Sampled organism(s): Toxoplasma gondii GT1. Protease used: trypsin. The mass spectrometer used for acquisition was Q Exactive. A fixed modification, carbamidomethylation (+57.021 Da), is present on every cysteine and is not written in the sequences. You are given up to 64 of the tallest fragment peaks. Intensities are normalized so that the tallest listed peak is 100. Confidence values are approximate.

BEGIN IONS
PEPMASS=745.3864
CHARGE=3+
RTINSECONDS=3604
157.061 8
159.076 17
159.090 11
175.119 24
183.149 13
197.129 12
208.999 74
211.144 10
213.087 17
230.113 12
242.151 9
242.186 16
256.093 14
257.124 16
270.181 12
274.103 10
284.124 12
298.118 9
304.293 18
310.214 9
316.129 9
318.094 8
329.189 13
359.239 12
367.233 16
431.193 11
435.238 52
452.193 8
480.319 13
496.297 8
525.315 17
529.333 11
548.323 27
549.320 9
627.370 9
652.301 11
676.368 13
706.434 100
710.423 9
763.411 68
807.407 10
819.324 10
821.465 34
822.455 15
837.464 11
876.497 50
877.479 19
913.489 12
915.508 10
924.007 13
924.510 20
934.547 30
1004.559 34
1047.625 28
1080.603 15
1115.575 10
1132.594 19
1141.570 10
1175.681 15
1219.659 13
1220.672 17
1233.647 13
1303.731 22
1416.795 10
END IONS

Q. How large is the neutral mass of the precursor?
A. The m/z less the proton mass (1.00728), all multiplied by 3, is 2233.137 Da.

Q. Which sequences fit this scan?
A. EWTASLEALTQQLSQLPYR
Posterior probability: 0.99

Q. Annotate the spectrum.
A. 159.090 is imm. W, 175.119 is y1, 298.118 is b2-18, 316.129 is b2, 435.238 is y3, 548.323 is y4, 676.368 is y5, 763.411 is y6, 821.465 is y14-18^2, 876.497 is y7, 1004.559 is y8, 1115.575 is y9-17, 1132.594 is y9, 1233.647 is y10